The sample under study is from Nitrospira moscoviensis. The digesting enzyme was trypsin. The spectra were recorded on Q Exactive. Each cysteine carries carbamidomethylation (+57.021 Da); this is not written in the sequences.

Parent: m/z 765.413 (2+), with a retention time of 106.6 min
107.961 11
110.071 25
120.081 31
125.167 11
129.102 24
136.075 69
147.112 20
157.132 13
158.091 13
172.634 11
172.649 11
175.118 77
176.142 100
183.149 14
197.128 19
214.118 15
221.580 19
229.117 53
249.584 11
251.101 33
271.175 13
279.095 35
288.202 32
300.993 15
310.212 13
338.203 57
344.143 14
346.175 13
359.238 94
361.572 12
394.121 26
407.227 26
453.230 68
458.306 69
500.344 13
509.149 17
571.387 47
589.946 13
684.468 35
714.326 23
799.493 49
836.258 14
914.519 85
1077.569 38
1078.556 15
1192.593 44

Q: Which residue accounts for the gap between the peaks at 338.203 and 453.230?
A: Between the peaks lies a gap of 115.027, matching aspartate (D), for which the residue mass is 115.027.

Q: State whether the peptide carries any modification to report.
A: Yes, the peptide carries cyclisation to pyroglutamate on the N-terminus.

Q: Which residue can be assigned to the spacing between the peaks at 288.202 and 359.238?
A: The spacing of 71.036 matches alanine (A), whose residue mass is 71.037.

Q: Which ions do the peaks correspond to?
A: Imm-Y = 136.075; y1-NH3+ = 158.091; y1+ = 175.118; a2+ = 197.128; internal-LD = 229.117; internal-DY-CO = 251.101; y2-NH3+ = 271.175; internal-DY = 279.095; y2+ = 288.202; a3+ = 310.212; b3+ = 338.203; internal-DDL = 344.143; y3+ = 359.238; internal-DYD = 394.121; b4+ = 453.230; y4+ = 458.306; internal-DYDD = 509.149; y5+ = 571.387; y6+ = 684.468; y7+ = 799.493; y8+ = 914.519; y9+ = 1077.569; y10+ = 1192.593

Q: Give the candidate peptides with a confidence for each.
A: (-17.03)-QLLDYDDLLVALR, very high, 99%

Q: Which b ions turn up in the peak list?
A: b3 and b4.

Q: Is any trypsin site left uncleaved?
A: No missed cleavages.

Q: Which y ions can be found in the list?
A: y1, y2, y3, y4, y5, y6, y7, y8, y9 and y10.